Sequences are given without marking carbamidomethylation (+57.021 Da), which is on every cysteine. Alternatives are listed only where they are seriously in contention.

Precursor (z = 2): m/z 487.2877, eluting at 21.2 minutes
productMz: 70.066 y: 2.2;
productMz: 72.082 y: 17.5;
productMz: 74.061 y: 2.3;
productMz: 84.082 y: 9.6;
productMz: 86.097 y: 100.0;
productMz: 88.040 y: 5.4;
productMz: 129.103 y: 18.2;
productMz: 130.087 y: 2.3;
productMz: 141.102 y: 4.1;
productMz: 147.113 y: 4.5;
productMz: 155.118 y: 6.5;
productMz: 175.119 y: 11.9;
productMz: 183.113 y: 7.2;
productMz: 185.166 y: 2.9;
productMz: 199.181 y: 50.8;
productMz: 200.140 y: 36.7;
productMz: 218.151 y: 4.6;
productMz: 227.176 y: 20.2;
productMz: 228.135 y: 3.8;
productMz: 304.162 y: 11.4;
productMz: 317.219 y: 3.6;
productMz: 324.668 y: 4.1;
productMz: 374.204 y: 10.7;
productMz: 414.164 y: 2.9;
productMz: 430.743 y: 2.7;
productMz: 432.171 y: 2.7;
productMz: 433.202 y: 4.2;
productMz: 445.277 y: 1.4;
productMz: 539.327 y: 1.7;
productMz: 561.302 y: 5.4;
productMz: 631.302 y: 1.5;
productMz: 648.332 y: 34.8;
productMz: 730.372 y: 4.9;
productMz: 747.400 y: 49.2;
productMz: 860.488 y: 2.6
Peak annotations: 175.119: y1+ +R | 304.162: y2+ +E | 433.202: y3+ +E | 561.302: y4+ +K | 648.332: y5+ +S | 324.668: y5++ | 747.400: y6+ +V | 374.204: y6++ | 860.488: y7+ +I | 430.743: y7++ | 227.176: b2+ +LI | 631.302: y5-NH3+ | 730.372: y6-NH3+ | 199.181: a2+ | 72.082: immonium V | 84.082: immonium K-NH3 | 86.097: immonium L/I
Sequence: LIVSKEER (0.99)
Molecular formula: C42H76N12O14
Intensity explained: 75%
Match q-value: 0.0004
From protein: arginine--tRNA ligase (LMXM_27_1310, E9AZ37)
Precursor neutral mass: 972.561 Da
Residues whose order the peaks leave open: none

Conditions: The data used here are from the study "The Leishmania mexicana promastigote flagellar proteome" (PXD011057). Species: Leishmania mexicana MHOM/GT/2001/U1103. Sample conditions: run type: fraction series; time: promastigote stage; material: deflagellated cell bodies; extract: detergent-soluble (1% octylglucoside supernatant); fraction: gel slice 3. Proteins were subjected to digestion with trypsin. MS/MS acquired on Q Exactive.